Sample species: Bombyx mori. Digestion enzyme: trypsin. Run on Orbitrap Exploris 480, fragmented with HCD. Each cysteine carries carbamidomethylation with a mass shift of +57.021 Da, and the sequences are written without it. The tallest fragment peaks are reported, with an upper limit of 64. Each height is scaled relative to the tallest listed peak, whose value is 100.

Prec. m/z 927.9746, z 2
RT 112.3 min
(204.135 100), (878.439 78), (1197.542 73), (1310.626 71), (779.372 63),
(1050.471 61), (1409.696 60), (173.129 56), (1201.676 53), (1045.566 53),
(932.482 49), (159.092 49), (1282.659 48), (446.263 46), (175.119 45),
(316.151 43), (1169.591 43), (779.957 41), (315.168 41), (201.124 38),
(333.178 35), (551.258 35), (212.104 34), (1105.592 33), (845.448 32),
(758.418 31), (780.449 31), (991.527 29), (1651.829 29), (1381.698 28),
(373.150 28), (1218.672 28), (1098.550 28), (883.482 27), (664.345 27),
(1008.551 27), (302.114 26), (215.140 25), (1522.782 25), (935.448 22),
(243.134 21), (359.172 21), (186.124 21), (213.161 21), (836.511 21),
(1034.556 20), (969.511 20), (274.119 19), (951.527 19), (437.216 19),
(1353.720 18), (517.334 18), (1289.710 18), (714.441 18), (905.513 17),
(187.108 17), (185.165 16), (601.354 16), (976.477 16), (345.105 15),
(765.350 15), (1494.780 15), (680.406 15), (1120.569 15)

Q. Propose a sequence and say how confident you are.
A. TVDWALAEAM[+15.9949]AYGSLLK, secure, 99%

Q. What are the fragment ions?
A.
m/z 517.334: y5
m/z 680.406: y6
m/z 969.511: y9
m/z 1098.550: y10
m/z 1169.591: y11
m/z 1282.659: y12
m/z 1353.720: y13
m/z 201.124: b2
m/z 316.151: b3
m/z 905.513: y9-CH4SO
m/z 1034.556: y10-CH4SO
m/z 1105.592: y11-CH4SO
m/z 1218.672: y12-CH4SO
m/z 1289.710: y13-CH4SO
m/z 1522.782: y14-NH3
m/z 173.129: a2
m/z 159.092: imm W

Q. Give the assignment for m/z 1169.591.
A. Peak at m/z 1169.591, assigned y11: the last 11 residues (AEAMAYGSLLK), charge 1+.

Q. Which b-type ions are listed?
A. b2 and b3.

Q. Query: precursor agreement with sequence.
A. The expected m/z is 927.9689, making the error +6.1 ppm.

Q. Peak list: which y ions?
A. y5, y6, y9, y10, y11, y12 and y13.